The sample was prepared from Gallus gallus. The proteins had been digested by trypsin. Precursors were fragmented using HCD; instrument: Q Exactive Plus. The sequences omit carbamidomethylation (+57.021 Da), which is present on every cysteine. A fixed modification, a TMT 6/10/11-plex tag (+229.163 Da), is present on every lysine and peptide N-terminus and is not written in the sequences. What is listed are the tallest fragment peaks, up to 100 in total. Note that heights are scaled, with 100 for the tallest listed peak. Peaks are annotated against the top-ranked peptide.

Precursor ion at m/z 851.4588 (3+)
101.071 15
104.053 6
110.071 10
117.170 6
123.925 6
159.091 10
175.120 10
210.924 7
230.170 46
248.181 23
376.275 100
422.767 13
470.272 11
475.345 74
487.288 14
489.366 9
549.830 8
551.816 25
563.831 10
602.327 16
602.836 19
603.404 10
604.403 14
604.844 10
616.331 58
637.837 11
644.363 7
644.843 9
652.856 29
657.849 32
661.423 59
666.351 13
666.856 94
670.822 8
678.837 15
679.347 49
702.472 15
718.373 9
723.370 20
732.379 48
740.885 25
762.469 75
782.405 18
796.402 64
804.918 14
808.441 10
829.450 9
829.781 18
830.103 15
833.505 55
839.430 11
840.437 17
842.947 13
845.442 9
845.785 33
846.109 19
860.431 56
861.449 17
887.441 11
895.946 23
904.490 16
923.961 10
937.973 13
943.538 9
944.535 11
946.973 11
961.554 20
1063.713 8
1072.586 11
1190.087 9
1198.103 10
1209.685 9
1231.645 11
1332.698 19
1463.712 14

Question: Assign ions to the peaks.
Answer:
376.275	y1+
475.345	y2+
661.423	y3+
762.469	y4+
833.505	y5+
961.554	y6+
422.767	b3++
487.288	b4++
551.816	b5++
1231.645	b6+
616.331	b6++
1332.698	b7+
666.856	b7++
732.379	b8++
796.402	b9++
860.431	b10++
895.946	b11++
944.535	y6-NH3+
1072.586	y7-NH3+
602.327	y8-NH3++
657.849	b7-H2O++
723.370	b8-H2O++
887.441	b11-NH3++
937.973	b12-NH3++
845.785	parent-NH3+++
101.071	immonium Q
104.053	immonium M
159.091	immonium W
230.170	cleaved tag

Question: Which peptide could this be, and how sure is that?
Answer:
#1 KQEEEETMQQATWVK (0.99)

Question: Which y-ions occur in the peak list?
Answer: y1, y2, y3, y4, y5 and y6.

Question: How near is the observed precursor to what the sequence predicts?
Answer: Theoretical m/z 851.4593; mass error -0.6 ppm.

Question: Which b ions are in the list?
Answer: b3, b4, b5, b6, b7, b8, b9, b10 and b11.

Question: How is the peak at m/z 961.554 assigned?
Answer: Ion y6+ is the peak at m/z 961.554: the last 6 residues (QATWVK), charge 1+.